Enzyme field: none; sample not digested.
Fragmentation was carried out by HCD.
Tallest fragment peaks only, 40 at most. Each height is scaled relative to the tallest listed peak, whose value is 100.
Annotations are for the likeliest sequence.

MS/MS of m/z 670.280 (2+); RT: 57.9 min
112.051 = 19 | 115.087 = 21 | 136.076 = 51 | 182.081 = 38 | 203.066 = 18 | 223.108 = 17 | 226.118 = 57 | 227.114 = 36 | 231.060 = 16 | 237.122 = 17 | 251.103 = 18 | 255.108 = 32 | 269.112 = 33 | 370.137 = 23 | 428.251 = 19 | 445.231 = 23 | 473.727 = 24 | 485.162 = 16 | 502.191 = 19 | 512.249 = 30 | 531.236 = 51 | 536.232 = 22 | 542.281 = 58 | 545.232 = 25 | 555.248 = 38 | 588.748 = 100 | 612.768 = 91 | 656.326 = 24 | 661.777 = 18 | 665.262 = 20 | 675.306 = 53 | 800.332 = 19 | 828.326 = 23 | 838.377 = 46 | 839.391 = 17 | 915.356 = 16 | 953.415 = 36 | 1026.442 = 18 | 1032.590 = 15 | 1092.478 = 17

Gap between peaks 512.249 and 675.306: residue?
The gap equals 163.057 and corresponds to tyrosine (Y), which has a residue mass of 163.063.

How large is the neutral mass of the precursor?
1338.545 Da, from (m/z − 1.00728) × 2.

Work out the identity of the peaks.
182.08 is y1, 269.11 is y2, 512.25 is y4, 675.31 is y5, 838.38 is y6, 953.42 is y7, 555.25 is y8^2, 612.77 is y9^2, 231.06 is b2, 502.19 is b4, 665.26 is b5, 828.33 is b6, 915.36 is b7, 536.23 is b8^2, 251.10 is y2-H2O, 1092.48 is y8-NH3, 370.14 is b3-NH3, 485.16 is b4-NH3, 203.07 is a2, 661.78 is precursor-NH3^2, 136.08 is imm(Y)

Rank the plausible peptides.
DDRDYYSRSY
Match confidence: near certain